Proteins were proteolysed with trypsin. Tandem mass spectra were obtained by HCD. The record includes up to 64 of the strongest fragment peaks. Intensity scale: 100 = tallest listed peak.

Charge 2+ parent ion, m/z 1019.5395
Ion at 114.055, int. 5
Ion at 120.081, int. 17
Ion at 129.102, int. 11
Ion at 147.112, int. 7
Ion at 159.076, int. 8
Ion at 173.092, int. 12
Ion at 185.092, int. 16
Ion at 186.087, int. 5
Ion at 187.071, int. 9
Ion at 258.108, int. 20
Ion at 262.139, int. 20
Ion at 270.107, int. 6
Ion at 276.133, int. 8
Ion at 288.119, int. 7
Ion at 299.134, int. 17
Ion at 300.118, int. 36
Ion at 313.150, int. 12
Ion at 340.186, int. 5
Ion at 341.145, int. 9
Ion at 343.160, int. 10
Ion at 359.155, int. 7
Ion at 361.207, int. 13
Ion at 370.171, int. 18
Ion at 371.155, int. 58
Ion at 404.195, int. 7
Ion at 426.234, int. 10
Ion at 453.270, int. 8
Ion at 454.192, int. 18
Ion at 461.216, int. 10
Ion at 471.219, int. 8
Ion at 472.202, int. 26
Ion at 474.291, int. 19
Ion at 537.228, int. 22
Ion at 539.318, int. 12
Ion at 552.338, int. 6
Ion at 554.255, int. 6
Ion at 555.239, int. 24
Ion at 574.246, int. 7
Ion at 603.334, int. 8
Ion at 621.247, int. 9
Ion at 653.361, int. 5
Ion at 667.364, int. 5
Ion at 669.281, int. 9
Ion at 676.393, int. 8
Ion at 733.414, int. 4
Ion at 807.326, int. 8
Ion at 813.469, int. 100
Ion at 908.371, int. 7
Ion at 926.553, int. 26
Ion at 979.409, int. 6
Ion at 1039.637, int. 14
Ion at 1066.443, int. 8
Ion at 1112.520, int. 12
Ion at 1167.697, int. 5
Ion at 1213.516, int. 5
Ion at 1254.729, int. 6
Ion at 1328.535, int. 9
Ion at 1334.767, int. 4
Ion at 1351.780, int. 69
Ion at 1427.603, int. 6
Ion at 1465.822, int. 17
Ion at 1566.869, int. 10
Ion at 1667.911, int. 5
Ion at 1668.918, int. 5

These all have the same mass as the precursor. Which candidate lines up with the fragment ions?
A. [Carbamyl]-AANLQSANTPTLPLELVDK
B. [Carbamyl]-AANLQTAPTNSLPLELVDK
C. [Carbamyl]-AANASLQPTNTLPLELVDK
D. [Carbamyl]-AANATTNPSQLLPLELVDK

D. How many b and y ions match? 9 for A, 9 for B, 10 for C and 18 for D.

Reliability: 0.99
Ions assigned: 129.102 y1-H2O, 147.112 y1, 186.087 b2, 262.139 y2, 299.134 int(NPS), 313.150 int(TNP), 340.186 int(PLE), 361.207 y3, 426.234 int(PSQL), 453.270 int(LPLE), 474.291 y4, 539.318 int(PSQLL), 552.338 int(PLELV), 603.334 y5, 667.364 int(PLELVD), 676.393 y12++, 733.414 y13++, 813.469 y7, 926.553 y8, 1039.637 y9, 1112.520 b11, 1167.697 y10, 1254.729 y11, 1351.780 y12, 1465.822 y13, 1566.869 y14, 1667.911 y15, 1668.918 y15 isotope